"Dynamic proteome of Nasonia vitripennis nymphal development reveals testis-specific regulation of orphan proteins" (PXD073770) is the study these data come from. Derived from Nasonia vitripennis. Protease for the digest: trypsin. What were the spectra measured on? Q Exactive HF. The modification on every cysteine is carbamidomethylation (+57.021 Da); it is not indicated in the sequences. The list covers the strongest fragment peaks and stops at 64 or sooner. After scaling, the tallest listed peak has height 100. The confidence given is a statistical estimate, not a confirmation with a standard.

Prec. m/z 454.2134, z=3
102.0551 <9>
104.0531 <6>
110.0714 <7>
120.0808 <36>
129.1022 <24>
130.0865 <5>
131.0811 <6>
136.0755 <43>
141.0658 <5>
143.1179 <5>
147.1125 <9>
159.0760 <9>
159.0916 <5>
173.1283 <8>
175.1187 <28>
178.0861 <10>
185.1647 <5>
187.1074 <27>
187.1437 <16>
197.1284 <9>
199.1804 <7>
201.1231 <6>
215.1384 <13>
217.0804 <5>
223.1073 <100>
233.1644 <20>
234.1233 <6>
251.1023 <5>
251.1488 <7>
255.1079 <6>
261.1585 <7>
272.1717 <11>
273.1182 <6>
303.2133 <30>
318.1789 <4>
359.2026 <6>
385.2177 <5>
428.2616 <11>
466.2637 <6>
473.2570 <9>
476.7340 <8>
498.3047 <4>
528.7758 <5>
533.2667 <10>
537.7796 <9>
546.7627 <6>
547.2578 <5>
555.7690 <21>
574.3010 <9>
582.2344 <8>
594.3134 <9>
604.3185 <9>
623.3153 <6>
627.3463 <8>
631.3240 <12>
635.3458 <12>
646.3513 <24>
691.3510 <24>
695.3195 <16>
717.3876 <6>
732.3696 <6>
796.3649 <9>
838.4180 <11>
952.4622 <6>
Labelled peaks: {"imm(F)": 120.0808, "GT-CO internal": 131.0811, "imm(Y)": 136.0755, "GT-H2O internal": 141.0658, "GT internal": 159.0760, "imm(W)": 159.0916, "y(1)": 175.1187, "a(2)": 223.1073, "b(2)": 251.1023, "GTN-H2O internal": 255.1079, "GTN internal": 273.1182, "y(2)": 303.2133, "y(7)^2+": 476.7340, "y(9)-H2O^2+": 546.7627, "y(9)-NH3^2+": 547.2578, "y(9)^2+": 555.7690, "y(4)": 604.3185, "y(5)": 691.3510, "y(6)": 838.4180, "y(7)": 952.4622}
ID: SYGTNFSWDKR (99%)
Modified residues: none | Molecular formula: C61H85N17O19 | Precursor error: -1.8 ppm | Matched intensity: 47% | Cleavages seen: 7 of 10 | Protein match: NADH dehydrogenase [ubiquinone] iron-sulfur protein 4, mitochondrial (100116901, A0A7M6UDI1) | Observed mass: 1359.618 Da